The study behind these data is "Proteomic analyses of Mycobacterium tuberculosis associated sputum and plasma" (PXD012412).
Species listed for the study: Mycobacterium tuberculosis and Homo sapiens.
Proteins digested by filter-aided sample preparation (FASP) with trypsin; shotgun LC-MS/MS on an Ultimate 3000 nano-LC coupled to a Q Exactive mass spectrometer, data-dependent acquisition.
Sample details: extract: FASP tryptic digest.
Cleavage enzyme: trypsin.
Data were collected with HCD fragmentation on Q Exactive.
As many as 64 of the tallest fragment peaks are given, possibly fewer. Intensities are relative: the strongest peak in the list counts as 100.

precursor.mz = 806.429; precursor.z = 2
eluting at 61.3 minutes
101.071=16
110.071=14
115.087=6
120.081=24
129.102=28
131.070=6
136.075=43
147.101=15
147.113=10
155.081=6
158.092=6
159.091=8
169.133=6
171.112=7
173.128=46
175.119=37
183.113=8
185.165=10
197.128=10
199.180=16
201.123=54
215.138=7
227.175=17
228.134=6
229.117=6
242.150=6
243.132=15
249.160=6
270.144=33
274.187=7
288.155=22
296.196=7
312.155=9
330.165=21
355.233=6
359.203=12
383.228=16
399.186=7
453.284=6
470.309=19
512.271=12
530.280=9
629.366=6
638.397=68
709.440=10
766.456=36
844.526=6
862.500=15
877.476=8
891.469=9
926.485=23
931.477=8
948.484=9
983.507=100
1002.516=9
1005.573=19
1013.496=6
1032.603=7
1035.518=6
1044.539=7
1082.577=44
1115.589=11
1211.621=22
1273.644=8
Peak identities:
y1-NH3+: 158.092
int PV-CO: 169.133
a2+: 173.128
y1+: 175.119
b2-H2O+: 183.113
int PV: 197.128
b2+: 201.123
int LE-CO: 215.138
int EV: 229.117
int LE: 243.132
b3-H2O+: 270.144
y2+: 274.187
b3+: 288.155
int PVV: 296.196
int SLE-H2O: 312.155
int SLE: 330.165
b4-H2O+: 383.228
y4-NH3+: 453.284
y4+: 470.309
b5-H2O+: 512.271
b5+: 530.280
y6+: 638.397
y7+: 709.440
y8+: 766.456
y9+: 926.485
y10+: 983.507
y11+: 1082.577
y12+: 1211.621
Match: SLSLEVGC(cam)GAPAPVVR
Reliability: 99%
Modified residues: carbamidomethylation on C8
Formula: C69H118N20O22S
Protein: Lactoperoxidase (LPO, P22079)
Observed mass: 1610.843 Da
Peptide ends: one end was not made by the enzyme
Residues the ladder does not order: S1-L2, P11-A12, P13-V14